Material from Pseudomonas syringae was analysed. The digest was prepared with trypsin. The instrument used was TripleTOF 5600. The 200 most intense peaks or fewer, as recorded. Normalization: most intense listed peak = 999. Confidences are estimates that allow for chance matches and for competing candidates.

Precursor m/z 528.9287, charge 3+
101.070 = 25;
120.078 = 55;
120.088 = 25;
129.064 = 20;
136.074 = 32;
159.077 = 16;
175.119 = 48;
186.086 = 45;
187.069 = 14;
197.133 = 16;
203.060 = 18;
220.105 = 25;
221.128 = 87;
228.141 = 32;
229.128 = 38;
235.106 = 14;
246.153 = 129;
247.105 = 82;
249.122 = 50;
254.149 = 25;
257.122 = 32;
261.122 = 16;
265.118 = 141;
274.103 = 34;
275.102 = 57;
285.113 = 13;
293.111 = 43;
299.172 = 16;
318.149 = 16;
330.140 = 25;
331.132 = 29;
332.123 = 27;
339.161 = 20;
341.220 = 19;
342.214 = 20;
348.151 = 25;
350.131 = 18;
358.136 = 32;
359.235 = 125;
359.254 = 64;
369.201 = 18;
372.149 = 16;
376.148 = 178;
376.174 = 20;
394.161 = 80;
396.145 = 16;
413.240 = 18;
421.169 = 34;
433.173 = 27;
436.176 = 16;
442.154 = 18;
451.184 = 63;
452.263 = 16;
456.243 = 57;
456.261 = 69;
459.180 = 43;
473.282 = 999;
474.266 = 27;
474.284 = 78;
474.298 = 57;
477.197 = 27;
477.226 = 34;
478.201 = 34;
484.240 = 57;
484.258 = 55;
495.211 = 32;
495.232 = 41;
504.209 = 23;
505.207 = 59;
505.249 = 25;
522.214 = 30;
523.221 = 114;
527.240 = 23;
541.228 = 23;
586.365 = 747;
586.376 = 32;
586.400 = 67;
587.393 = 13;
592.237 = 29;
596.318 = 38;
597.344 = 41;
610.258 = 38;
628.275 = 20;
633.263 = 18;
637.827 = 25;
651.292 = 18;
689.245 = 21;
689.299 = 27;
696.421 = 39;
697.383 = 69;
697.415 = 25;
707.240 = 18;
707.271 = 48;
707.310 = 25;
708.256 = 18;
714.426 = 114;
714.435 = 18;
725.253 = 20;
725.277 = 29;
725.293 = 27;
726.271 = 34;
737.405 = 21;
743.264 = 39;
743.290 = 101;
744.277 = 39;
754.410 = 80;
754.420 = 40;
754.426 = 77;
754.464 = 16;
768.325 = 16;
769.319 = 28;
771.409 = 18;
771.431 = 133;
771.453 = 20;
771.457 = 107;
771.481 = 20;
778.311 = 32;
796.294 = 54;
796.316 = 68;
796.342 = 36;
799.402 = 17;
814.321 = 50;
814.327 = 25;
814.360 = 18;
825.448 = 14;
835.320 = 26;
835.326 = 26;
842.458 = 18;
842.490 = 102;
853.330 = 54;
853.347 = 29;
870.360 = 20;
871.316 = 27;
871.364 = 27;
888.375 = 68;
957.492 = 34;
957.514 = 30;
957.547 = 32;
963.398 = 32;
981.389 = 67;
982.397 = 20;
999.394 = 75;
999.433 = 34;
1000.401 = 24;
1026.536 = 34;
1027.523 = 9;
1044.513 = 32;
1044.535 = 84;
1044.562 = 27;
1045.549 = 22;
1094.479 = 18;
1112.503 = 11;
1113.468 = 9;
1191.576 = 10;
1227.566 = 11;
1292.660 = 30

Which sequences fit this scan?
EYTFSDAGQINLAR [confident, 99%]

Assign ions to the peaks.
175.119 → y1
246.153 → y2
359.235 → y3
473.282 → y4
586.365 → y5
714.426 → y6
771.457 → y7
842.490 → y8
957.514 → y9
1044.535 → y10
596.318 → y11++
1292.660 → y12
293.111 → b2
394.161 → b3
541.228 → b4
743.290 → b6
814.327 → b7
871.364 → b8
999.394 → b9
1112.503 → b10
229.128 → y2-NH3
342.214 → y3-NH3
456.261 → y4-NH3
754.420 → y7-NH3
825.448 → y8-NH3
413.240 → y8-NH3++
1026.536 → y10-H2O
1027.523 → y10-NH3
637.827 → y12-H2O++
275.102 → b2-H2O
376.148 → b3-H2O
523.221 → b4-H2O
610.258 → b5-H2O
725.277 → b6-H2O
796.316 → b7-H2O
853.330 → b8-H2O
981.389 → b9-H2O
1094.479 → b10-H2O
265.118 → a2
159.077 → int. DA-CO
186.086 → int. GQ
187.069 → int. DA
221.128 → int. TF-CO
235.106 → int. FS
249.122 → int. TF
257.122 → int. AGQ
274.103 → int. SDA
299.172 → int. GQI
341.220 → int. INL
372.149 → int. DAGQ
421.169 → int. FSDA
451.184 → int. TFSD
101.070 → Q immonium
120.078 → F immonium
136.074 → Y immonium
474.284 → y4 M+1
982.397 → b9-H2O M+1
1000.401 → b9 M+1

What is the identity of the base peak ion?
The ion y4 gives the peak at m/z 473.282; it corresponds to the last 4 residues (NLAR), charge 1+.

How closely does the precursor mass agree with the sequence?
From the calculated m/z, 528.9266, an error of +4.0 ppm follows.

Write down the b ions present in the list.
b2, b3, b4, b6, b7, b8, b9 and b10.